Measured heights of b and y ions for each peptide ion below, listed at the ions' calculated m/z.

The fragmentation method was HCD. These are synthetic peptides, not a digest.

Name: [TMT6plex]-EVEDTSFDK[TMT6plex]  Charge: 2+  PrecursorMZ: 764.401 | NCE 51
359.213	999	b1
376.276	260	y1
458.281	160	b2
491.303	50	y2
587.324	110	b3
638.371	20	y3
702.351	240	b4
725.403	10	y4
803.398	20	b5

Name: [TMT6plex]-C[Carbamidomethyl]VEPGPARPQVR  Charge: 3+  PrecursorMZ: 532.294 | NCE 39
175.119	310	y1
250.153	20	y4(2+)
274.187	10	y2
328.204	10	y5(2+)
390.201	160	b1
412.248	20	y7(2+)
440.759	20	y8(2+)
489.286	999	y9(2+)
499.299	220	y4
548.792	50	b8(2+)
553.807	20	y10(2+)
603.341	40	y11(2+)
618.312	490	b3
661.348	80	b10(2+)
710.882	50	b11(2+)
715.365	20	b4
772.386	110	b5
977.564	20	y9

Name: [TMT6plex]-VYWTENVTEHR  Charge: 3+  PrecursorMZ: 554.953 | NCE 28
156.593	30	y2(2+)
175.119	120	y1
271.638	90	y4(2+)
312.178	280	y2
321.172	70	y5(2+)
329.239	90	b1
378.193	120	y6(2+)
441.220	190	y3
442.715	60	y7(2+)
492.302	340	b2
493.239	50	y8(2+)
542.268	999	y4
641.337	240	y5
678.381	360	b3
755.379	380	y6
779.429	260	b4
884.422	140	y7
908.472	220	b5
985.470	40	y8
1022.514	190	b6
1121.583	20	b7

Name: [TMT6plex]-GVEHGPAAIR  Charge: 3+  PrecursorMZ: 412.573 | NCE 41
175.119	440	y1
264.169	50	y5(2+)
287.192	400	b1
288.203	80	y2
326.684	160	b4(2+)
355.195	70	b5(2+)
359.240	90	y3
361.209	10	y7(2+)
386.260	589	b2
403.722	30	b6(2+)
430.277	310	y4
439.240	30	b7(2+)
515.303	999	b3
527.330	270	y5
584.352	310	y6
652.362	20	b4
709.383	20	b5
721.410	20	y7

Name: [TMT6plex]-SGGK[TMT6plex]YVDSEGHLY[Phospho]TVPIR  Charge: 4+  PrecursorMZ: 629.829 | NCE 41
175.119	609	y1
288.203	30	y2
317.202	60	b1
385.256	579	y3
394.755	120	b4(2+)
476.287	250	b5(2+)
484.324	140	y4
525.821	130	b6(2+)
525.944	190	b11(3+)
539.776	110	y8(2+)
563.638	40	b12(3+)
568.287	50	y9(2+)
583.335	799	b7(2+)
585.372	280	y5
626.851	230	b8(2+)
644.648	140	b13(3+)
691.372	480	b9(2+)
719.883	999	b10(2+)
788.412	130	b11(2+)
828.402	480	y6
941.486	390	y7
1135.566	30	y9